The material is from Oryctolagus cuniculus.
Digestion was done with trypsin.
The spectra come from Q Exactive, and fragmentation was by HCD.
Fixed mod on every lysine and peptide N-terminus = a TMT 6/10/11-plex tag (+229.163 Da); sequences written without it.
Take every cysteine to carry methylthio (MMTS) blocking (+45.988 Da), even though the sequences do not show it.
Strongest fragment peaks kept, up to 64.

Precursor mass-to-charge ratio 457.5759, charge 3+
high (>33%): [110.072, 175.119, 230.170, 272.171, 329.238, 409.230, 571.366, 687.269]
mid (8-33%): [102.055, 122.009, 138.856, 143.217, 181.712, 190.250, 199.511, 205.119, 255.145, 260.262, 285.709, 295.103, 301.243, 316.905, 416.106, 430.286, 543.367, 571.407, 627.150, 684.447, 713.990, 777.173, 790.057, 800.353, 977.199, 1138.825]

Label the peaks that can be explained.
y1+ 175.119
y2+ 272.171
y3+ 409.230
y3++ 205.119
y5+ 687.269
y6+ 800.353
b1+ 329.238
b3+ 571.366
b4+ 684.447
y2-NH3+ 255.145
a1+ 301.243
a2+ 430.286
a3+ 543.367
int(CEH) 416.106
E immonium 102.055
H immonium 110.072
cleaved tag 230.170

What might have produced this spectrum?
VEILCEHPR (0.99)

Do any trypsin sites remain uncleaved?
No missed sites.

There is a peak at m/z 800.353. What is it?
The signal at m/z 800.353 is annotated y6+: the last 6 residues (LCEHPR), charge 1+.

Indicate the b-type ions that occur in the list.
b1, b3 and b4.

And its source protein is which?
Galectin (LGALSL, G1T6F6), residues 126 to 134.